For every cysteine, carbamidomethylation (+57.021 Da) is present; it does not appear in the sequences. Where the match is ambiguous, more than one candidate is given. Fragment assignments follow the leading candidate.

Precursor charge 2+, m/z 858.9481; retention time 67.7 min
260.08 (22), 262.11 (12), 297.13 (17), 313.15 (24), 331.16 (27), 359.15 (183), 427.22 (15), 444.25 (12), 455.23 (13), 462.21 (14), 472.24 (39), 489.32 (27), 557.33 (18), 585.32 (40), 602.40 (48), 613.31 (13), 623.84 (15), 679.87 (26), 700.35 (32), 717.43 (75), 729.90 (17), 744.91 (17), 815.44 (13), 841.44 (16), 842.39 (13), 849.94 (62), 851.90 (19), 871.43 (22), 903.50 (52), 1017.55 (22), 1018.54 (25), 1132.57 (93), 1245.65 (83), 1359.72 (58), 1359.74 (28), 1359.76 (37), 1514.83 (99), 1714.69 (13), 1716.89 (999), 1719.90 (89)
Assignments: 489.32 is y4; 602.40 is y5; 717.43 is y6; 903.50 is y7; 1017.55 is y8; 1132.57 is y9; 1245.65 is y10; 679.87 is y11++; 1514.83 is y13; 815.44 is y14++; 359.15 is b4; 472.24 is b5; 585.32 is b6; 700.35 is b7; 331.16 is a4; 557.33 is a6; 849.94 is precursor-H2O++; 1716.89 is precursor
First choice: SN[Deamidated]GVILDNWDLSVKR, high
Modified residues: deamidation on N2; Molecular formula: C75H121N21O25; Mass error: -1.5 ppm; Matched intensity: 79%; Bonds covered: 10 of 14; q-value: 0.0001; Species: Flavobacterium johnsoniae; Measured neutral mass: 1715.882 Da; Order taken from the database: G3-V4, S12-R15

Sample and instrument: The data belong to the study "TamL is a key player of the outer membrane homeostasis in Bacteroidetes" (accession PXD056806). Sample organism: Flavobacterium johnsoniae. The sample: medium: CYE medium. Digestion of the proteins employed trypsin. Acquisition was done on timsTOF Pro.